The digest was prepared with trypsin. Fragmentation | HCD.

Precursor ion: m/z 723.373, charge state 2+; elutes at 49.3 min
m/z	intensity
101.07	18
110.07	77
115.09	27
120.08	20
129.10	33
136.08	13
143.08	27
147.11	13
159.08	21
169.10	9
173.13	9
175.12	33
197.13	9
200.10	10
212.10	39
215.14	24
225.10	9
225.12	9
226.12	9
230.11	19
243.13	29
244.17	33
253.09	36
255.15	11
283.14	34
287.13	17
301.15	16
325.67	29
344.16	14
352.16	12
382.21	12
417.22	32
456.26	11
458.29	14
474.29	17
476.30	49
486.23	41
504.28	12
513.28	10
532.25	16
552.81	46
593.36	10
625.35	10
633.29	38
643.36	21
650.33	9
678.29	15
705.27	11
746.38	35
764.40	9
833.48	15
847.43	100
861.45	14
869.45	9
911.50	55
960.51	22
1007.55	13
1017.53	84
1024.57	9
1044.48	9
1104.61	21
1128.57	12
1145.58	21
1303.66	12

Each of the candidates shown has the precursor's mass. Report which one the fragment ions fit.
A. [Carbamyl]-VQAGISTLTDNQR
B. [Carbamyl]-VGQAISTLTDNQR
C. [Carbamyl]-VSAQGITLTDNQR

(C)

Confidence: near certain, 99%
Fragment ions:
101.07,immonium Q
115.09,a1
143.08,b1
159.08,internal-SA
175.12,y1
197.13,internal-IT-H2O
200.10,internal-AQ
212.10,b2-H2O
215.14,internal-IT
230.11,b2
283.14,b3-H2O
287.13,internal-SAQ
301.15,b3
344.16,internal-SAQG
417.22,y3
486.23,b5
532.25,y4
633.29,y5
746.38,y6
847.43,y7
960.51,y8
1017.53,y9
1128.57,y10-NH3
1145.58,y10
1303.66,y12